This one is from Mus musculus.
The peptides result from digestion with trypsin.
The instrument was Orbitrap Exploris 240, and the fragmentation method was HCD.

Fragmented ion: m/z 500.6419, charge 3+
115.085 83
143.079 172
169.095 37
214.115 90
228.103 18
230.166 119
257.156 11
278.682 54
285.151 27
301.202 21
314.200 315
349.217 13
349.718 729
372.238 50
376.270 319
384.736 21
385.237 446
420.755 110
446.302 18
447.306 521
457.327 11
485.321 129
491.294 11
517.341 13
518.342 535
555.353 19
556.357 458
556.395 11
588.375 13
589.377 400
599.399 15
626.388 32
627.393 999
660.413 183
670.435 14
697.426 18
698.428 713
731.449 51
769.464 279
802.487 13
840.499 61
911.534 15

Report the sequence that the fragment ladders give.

The neutral mass of the precursor (m/z 500.6419, 3+) is 1498.904 Da.

y-ion series, C-terminus onward, starting at 19.018 (water plus a proton):
y1 376.270: +357.252 = K(+229.16)
y2 447.306: +71.036 = A
y3 518.342: +71.036 = A
y4 589.377: +71.035 = A
y5 660.413: +71.036 = A
y6 731.449: +71.036 = A
y7 802.487: +71.038 = A
From the last y ion to the whole peptide (MH+): 697.42 = a stretch that the mass alone does not identify

Series: b; read from: N-terminus; start: a proton (1.007):
b1 301.202: +300.195 = A with the terminal +229.16
b2 372.238: +71.036 = A
b3 485.321: +113.083 = L/I
b4 556.357: +71.036 = A
b5 627.393: +71.036 = A
b6 698.428: +71.035 = A
b7 769.464: +71.036 = A
b8 840.499: +71.035 = A
b9 911.534: +71.035 = A

With a calculated mass of 1498.924 Da, (+229.16)-AAIAAAAAAAAAK(+229.16) is the matched peptide. These steps cannot tell L from I.

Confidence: 99%
Assigned peaks: y1+ at 376.270 | y2+ at 447.306 | y3+ at 518.342 | y4+ at 589.377 | y5+ at 660.413 | y6+ at 731.449 | y7+ at 802.487 | b1+ at 301.202 | b2+ at 372.238 | b3+ at 485.321 | b4+ at 556.357 | b5+ at 627.393 | b6+ at 698.428 | b7+ at 769.464 | b8+ at 840.499 | b9+ at 911.534 | a3+ at 457.327 | a5+ at 599.399 | a6+ at 670.435 | AA-CO internal at 115.085 | AA internal at 143.079 | AAA internal at 214.115 | AAAA internal at 285.151 | intact tag at 230.166